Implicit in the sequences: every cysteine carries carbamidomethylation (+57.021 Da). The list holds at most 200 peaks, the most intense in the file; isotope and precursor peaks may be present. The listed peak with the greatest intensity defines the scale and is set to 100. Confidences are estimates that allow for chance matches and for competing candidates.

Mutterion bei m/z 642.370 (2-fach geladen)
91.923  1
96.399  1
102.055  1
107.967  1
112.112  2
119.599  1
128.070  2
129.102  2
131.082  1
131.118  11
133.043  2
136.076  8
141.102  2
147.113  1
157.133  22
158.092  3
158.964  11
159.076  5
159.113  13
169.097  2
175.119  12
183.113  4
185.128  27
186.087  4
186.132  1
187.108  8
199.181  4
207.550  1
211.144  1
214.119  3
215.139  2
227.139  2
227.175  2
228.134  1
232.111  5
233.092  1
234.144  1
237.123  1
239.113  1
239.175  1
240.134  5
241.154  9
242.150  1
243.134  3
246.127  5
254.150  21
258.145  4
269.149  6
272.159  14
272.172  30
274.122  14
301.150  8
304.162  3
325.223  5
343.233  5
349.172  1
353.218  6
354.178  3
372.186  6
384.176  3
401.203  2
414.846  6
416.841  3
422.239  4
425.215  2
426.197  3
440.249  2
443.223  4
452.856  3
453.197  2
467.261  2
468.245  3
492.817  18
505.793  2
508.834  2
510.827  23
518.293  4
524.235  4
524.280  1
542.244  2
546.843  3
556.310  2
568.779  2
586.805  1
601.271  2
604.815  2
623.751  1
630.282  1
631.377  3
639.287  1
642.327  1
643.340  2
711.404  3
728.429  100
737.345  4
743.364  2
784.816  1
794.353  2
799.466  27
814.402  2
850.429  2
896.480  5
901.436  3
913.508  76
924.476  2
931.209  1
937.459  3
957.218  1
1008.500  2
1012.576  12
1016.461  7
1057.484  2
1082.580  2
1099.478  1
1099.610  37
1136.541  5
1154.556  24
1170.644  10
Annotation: 175.12 [y1]; 304.16 [y2]; 518.29 [y4]; 631.38 [y5]; 728.43 [y6]; 799.47 [y7]; 913.51 [y8]; 1012.58 [y9]; 1099.61 [y10]; 1170.64 [y11]; 185.13 [b2]; 272.16 [b3]; 556.31 [b6]; 158.09 [y1-17]; 711.40 [y6-17]; 896.48 [y8-17]; 1082.58 [y10-17]; 254.15 [b3-18]; 353.22 [b4-18]; 467.26 [b5-18]; 468.25 [b5-17]; 157.13 [a2]; 131.08 [int(AS-28)]; 141.10 [int(AP-28)]; 159.08 [int(AS)]; 159.11 [int(SV-28)]; 169.10 [int(AP)]; 186.09 [int(NA)]; 187.11 [int(SV)]; 211.14 [int(PL)]; 214.12 [int(VN)]; 215.14 [int(LT)]; 240.13 [int(ASV-18)]; 243.13 [int(IE)]; 258.15 [int(ASV)]; 301.15 [int(SVN)]; 372.19 [int(ASVN)]; 102.06 [imm. E]; 186.13 [b2 M+1]
Potential peptides:
- IASVNAPLTIER [very strong]
Modified residues: none
Chemical formula: C56H98N16O18
Calculated monoisotopic mass: 1282.7245 Da
Intensity explained: 60%
Bonds covered: 10 of 11
Organism: Candidatus Nitrosocaldus
Order not fixed by the main ion series: T9-I10

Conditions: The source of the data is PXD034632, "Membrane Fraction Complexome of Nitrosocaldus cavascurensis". The sample analysed here came from Candidatus Nitrosocaldus cavascurensis. Sample conditions: material: cell membrane fraction; medium: freshwater medium with 1 mM ammonium chloride and 1 mM pyruvate; setting: bioreactor batch culture at 68 °C, pH 7.0; extract: n-dodecyl-beta-D-maltoside solubilized membrane proteins, blue-native PAGE gel bands. enzyme=trypsin. Measured on Q Exactive HF. Fragments with a clear isotope pattern were recalculated as singly charged ions.